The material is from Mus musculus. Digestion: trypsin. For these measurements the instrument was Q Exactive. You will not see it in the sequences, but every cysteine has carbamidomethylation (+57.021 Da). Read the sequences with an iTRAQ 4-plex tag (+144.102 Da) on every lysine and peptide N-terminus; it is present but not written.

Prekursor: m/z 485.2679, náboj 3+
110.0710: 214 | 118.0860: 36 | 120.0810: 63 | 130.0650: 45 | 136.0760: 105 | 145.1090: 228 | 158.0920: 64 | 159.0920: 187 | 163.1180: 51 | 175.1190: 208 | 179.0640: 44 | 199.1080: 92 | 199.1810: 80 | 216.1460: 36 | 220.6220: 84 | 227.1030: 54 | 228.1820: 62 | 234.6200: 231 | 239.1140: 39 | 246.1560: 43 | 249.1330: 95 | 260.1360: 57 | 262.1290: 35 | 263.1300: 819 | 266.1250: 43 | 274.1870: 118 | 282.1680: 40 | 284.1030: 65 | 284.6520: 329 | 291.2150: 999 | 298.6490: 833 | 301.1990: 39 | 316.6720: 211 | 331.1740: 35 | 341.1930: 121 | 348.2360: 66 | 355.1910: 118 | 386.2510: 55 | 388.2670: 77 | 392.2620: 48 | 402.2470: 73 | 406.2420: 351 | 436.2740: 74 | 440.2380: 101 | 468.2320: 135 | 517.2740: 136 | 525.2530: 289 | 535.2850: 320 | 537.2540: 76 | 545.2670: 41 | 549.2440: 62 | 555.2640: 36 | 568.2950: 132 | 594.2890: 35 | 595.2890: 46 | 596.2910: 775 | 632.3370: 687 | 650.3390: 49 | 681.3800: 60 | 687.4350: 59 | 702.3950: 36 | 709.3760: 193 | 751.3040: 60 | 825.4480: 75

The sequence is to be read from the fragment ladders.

Charge 3+ and m/z 485.2679 put the neutral mass of the precursor at 1452.782 Da.

y series read C-terminus first; origin at water plus a proton (19.018):
y1 291.2150: +272.1972 = K(+144.10)
y2 406.2420: +115.0270 = D
y3 535.2850: +129.0430 = E
y4 632.3370: +97.0520 = P
Between the last y ion and the whole peptide (MH+): 821.45 = a gap, not read here

b series | from N-terminus | start H+ (1.007):
b1 260.1360: +259.1287 = D with the terminal +144.10
b2 331.1740: +71.0380 = A
b3 468.2320: +137.0580 = H
b4 525.2530: +57.0210 = G
b5 596.2910: +71.0380 = A
b6 709.3760: +113.0850 = L/I

From b 709.3760, y 632.3370 and the neutral mass: 113.08 = L/I

With a calculated mass of 1452.782 Da, DAHGALIPEDK is the matched peptide. These steps cannot tell L from I.

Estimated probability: 99%
Fragment annotation:
- y1, 291.2150
- b5++, 298.6490
- b4++, 263.1300
- b5, 596.2910
- y4, 632.3370
- y2, 406.2420
- y3, 535.2850
- b4, 525.2530
- b3++, 234.6200
- intact tag, 145.1090
- imm H, 110.0710
- y4++, 316.6720
- b6, 709.3760
- y3-H2O, 517.2740
- b3, 468.2320
- a5, 568.2950
- y1-NH3, 274.1870
- b6++, 355.1910
- a3, 440.2380
- int PE-CO, 199.1080
- a6, 681.3800
- b1, 260.1360
- int PE, 227.1030
- int AHG, 266.1250
- b2, 331.1740